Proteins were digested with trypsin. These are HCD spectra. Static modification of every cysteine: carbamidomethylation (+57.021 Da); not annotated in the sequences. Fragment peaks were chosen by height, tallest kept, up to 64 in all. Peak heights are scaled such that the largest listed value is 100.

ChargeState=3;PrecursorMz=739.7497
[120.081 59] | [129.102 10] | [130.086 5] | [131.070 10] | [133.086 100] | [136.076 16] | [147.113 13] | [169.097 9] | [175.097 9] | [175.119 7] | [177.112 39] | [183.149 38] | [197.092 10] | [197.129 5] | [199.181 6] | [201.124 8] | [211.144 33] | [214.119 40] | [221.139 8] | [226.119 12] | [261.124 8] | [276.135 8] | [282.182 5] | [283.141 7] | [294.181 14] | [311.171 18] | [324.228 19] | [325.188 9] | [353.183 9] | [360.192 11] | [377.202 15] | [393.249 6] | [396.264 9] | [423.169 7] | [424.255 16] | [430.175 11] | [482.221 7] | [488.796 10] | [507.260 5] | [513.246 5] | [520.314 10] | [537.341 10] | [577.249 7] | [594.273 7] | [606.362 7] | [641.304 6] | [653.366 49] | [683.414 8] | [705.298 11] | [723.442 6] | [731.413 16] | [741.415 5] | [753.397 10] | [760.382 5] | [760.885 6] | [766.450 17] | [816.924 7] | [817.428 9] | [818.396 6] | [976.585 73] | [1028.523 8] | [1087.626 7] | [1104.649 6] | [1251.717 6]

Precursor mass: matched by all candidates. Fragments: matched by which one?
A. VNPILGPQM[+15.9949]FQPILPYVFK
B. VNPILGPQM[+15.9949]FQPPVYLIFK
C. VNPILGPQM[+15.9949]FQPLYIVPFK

A, i.e. VNPILGPQM[+15.9949]FQPILPYVFK. For the b and y ions, the match counts are 14 for A, 11 for B and 11 for C.

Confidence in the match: 0.90
Fragment assignments:
y(8)	976.585
imm. F	120.081
y(5)	653.366
b(2)	214.119
internal PI-CO	183.149
internal PI	211.144
internal PIL	324.228
b(3)	311.171
y(6)	766.450
b(4)	424.255
imm. Y	136.076
y(2)	294.181
y(1)	147.113
internal PQ	226.119
internal PYV	360.192
internal GPQM[+15.9949]	430.175
b(5)	537.341
b(2)-NH3	197.092
y(1)-H2O	129.102
y(8)^2	488.796
b(5)-NH3	520.314
a(4)	396.264
internal NPI	325.188
internal PY	261.124
internal PILPYV	683.414
internal FQ	276.135
internal PILGPQ	606.362
internal GPQ	283.141
y(9)-NH3	1087.626
internal QM[+15.9949]F	423.169
y(3)	393.249
y(10)	1251.717
y(9)	1104.649
y(1)-NH3	130.086
y(3)^2	197.129
internal PYVF	507.260